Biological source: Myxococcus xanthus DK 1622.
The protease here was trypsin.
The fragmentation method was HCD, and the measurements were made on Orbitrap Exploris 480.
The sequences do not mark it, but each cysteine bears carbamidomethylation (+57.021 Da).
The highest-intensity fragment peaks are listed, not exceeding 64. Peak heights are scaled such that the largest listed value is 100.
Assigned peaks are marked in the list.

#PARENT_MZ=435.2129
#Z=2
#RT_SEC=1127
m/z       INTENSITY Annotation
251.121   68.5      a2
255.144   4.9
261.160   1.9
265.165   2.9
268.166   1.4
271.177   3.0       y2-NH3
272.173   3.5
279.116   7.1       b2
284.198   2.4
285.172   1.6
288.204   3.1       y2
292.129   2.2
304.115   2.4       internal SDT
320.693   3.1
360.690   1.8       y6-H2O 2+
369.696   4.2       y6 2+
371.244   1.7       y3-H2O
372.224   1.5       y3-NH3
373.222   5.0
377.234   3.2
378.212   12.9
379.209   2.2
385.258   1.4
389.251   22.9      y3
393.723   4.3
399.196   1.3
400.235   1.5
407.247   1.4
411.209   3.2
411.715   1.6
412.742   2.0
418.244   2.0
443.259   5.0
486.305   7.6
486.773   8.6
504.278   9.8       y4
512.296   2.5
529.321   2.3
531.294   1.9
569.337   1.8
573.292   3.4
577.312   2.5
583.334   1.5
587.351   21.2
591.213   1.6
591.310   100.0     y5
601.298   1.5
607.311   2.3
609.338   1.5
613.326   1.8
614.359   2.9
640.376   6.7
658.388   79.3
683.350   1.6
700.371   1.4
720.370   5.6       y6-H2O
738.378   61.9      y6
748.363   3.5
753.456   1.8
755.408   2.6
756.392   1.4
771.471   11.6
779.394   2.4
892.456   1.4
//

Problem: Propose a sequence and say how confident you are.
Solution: MFSDTLR
Est. probability: 99%
Likely also present: VLATLTPR, 2+, precursor 435.77. Ions: y2 272.173, b3 284.198, y3 373.222, y4 486.305, y5 587.351, y6 658.388, y7 771.471